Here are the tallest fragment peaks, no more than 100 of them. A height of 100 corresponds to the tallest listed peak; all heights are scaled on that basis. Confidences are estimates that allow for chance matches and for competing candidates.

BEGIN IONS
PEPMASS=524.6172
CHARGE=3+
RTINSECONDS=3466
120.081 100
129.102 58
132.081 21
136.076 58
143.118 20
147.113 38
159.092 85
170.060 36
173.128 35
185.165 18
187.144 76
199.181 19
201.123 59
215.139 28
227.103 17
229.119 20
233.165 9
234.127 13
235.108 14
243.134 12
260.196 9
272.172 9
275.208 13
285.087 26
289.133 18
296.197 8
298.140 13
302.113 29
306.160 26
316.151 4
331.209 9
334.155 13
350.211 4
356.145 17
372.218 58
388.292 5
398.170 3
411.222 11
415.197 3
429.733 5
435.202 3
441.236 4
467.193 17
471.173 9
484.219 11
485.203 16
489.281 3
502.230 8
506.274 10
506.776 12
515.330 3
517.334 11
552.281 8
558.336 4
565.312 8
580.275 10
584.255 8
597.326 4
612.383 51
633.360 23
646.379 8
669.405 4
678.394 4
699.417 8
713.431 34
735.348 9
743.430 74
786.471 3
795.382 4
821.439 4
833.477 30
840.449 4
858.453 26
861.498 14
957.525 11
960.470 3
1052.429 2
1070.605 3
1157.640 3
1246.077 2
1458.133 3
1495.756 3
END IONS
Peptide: WDLSLVDPEELKK (prob. 99%)
Formula: C72H114N16O23
Monoisotopic mass: 1570.8243 Da
Precursor mass error: +3.5 ppm
Matched intensity: 33%
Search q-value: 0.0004
Neutral mass: 1570.830 Da
Fragment annotation:
ion	m/z
y1	147.113
y2	275.208
y3	388.292
y4	517.334
y5	646.379
y6	743.430
y6++	372.218
y7	858.453
y7++	429.733
y8	957.525
y9	1070.605
y10	1157.640
b2	302.113
b3	415.197
b4	502.230
y1-H2O	129.102
y7-H2O	840.449
b4-H2O	484.219
int(DLS-H2O)	298.140
int(DLS)	316.151
int(PEE)	356.145
int(DPEE)	471.173
int(PEELK)	597.326
immonium W	159.092

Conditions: Enzyme used for proteolysis: trypsin. Recorded on Q Exactive HF.